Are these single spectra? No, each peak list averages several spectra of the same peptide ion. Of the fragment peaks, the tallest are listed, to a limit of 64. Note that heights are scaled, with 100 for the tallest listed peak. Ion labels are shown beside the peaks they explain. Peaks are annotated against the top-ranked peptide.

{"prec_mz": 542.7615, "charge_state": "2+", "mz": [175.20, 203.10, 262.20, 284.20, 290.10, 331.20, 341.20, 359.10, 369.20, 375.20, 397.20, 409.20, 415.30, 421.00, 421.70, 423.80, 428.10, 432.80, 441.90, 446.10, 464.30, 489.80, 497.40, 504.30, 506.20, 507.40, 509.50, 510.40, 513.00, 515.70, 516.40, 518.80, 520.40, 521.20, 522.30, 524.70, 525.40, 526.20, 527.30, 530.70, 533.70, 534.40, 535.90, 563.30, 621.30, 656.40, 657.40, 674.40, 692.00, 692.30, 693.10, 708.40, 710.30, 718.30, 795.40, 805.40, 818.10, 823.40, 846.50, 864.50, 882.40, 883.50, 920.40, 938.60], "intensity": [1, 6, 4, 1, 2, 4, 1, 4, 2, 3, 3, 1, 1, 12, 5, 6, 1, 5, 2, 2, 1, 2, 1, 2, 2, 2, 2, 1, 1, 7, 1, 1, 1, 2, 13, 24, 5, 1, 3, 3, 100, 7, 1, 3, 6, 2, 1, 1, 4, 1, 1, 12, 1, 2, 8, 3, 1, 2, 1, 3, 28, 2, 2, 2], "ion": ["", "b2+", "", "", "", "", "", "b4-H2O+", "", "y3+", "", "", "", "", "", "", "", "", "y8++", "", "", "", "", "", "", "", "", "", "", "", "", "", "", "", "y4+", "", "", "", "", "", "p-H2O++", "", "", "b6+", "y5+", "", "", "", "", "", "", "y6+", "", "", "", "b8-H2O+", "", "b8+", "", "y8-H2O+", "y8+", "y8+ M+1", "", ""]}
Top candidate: SDSSSVFLDK, 0.99
Modified residues: none | Elemental formula: C46H73N11O19 | Calculated monoisotopic mass: 1083.5084 Da | Intensity explained: 55% | Taxon: Schizosaccharomyces pombe | Residues the ladder does not order: S1-D2, D9-K10

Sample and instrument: Sample organism: Schizosaccharomyces pombe. The fragments were produced by CID. Expect fragment mass errors of up to 0.5 m/z.